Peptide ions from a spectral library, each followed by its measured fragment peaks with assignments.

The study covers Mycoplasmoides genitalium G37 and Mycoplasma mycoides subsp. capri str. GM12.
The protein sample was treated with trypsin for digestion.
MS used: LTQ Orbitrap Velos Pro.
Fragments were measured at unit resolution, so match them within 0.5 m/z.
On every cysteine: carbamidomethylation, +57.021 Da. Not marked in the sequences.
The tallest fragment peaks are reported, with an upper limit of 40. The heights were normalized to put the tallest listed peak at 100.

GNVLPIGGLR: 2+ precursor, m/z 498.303
(172.01 2.6) [b2] (226.13 1.3) (243.07 2.0) [a3] (271.13 16.0) [b3] (272.19 1.6) (306.79 1.4) (339.19 5.0) (356.29 7.9) [a4] (363.48 1.9) (367.21 3.4) [b4-NH3]
(384.27 38.2) [b4] (385.26 5.3) (402.37 2.6) [y4] (413.07 2.8) [y8++] (442.28 1.6) (442.88 3.2) (480.98 11.1) (482.07 1.3) (486.98 1.4) (488.19 2.5)
(489.24 3.5) (490.06 1.3) (575.55 1.6) (581.31 1.7) (594.48 1.8) (608.53 2.0) (612.48 100.0) [y6] (613.46 25.1) [y6 isotope] (614.49 1.6) (630.88 1.9)
(631.59 3.0) (639.68 6.4) (640.65 1.6) (651.64 1.5) (725.60 28.3) [y7] (726.59 10.8) [y7 isotope] (764.75 1.5) (787.61 1.3) (824.73 4.8) [y8] (825.63 1.8) [y8 isotope]
Probability: 0.99

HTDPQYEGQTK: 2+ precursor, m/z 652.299
(322.21 8.1) (336.10 14.0) [b3-H2O] (354.21 8.6) [b3] (451.23 11.3) [b4] (460.24 10.0) (478.22 7.4) (505.25 12.7) (536.35 8.0) (537.32 11.3) (562.31 10.7) [y5]
(579.37 9.1) [b5] (586.32 8.2) (587.39 30.4) (588.34 8.6) (590.35 8.7) (591.32 7.0) (592.28 6.6) (593.61 6.5) (605.49 7.8) (606.40 10.5)
(607.39 18.8) (608.32 10.0) (616.35 14.3) (617.30 11.1) (618.41 10.4) (621.56 9.6) (622.43 9.9) (629.44 8.0) (633.45 41.4) (634.39 100.0)
(635.37 50.9) (636.40 13.2) (642.48 8.1) (643.54 81.4) [precursor-H2O++] (950.54 50.6) [y8] (951.57 27.0) [y8 isotope] (952.70 7.1) (1065.65 19.1) [y9] (1066.63 11.7) [y9 isotope] (1166.75 12.1)
Probability: 0.99

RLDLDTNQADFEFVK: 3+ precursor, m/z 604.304
(613.43 32.1) [b5] (613.51 26.9) (669.43 25.7) [y5] (669.51 25.3) (714.51 22.0) [b6] (784.35 43.0) (784.43 87.0) (784.52 87.7) [y6] (784.60 54.7) (784.68 24.3)
(855.35 23.7) (855.43 39.2) (855.52 68.4) (855.60 76.7) [y7] (855.68 46.4) (938.51 25.3) [b8-H2O] (938.67 31.7) (956.34 32.3) (956.52 85.6) (956.69 89.6) [b8]
(956.84 33.3) (965.51 49.7) (965.69 100.0) (965.85 54.1) (1010.51 39.0) (1010.68 46.5) (1027.51 75.7) (1027.68 87.0) [b9] (1027.84 31.5) (1142.69 22.0) [b10]
(1185.01 26.3) (1566.02 21.7) [b13] (1648.02 35.5) (1664.85 35.0) (1665.02 79.7) [b14] (1665.19 63.6) (1775.76 23.3) (1776.01 80.2) (1776.26 73.2) (2855.29 24.9)
Probability: 0.99